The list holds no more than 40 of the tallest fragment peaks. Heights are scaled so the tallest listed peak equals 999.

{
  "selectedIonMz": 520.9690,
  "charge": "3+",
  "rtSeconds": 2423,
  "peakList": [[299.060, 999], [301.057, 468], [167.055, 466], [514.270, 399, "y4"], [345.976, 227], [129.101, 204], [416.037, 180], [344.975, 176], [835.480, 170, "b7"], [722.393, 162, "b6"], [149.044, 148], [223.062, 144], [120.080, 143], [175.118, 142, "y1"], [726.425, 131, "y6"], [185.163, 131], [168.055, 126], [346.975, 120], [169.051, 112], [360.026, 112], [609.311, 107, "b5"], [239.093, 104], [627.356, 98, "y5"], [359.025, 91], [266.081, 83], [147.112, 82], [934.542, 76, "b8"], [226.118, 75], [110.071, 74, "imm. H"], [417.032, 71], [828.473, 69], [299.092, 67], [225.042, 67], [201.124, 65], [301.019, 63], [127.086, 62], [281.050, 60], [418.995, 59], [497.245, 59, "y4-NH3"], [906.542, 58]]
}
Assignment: RHVDTLLVIPNQR
Confidence: very high
Modified residues: none; Precursor mass error: -2.8 ppm; Share of listed intensity explained: 23%; Bond coverage: 6 of 12; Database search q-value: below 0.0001; Protein: Cell division protein FtsZ (ftsZ, A0A0K2G883); Residues: 156-168; Species: Nitrospira moscoviensis; Stretches of unproven order: R1-T5, P10-Q12

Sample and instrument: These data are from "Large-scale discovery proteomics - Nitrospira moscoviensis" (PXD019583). The material is from Nitrospira moscoviensis. The protease used was trypsin. Acquisition was done on Q Exactive.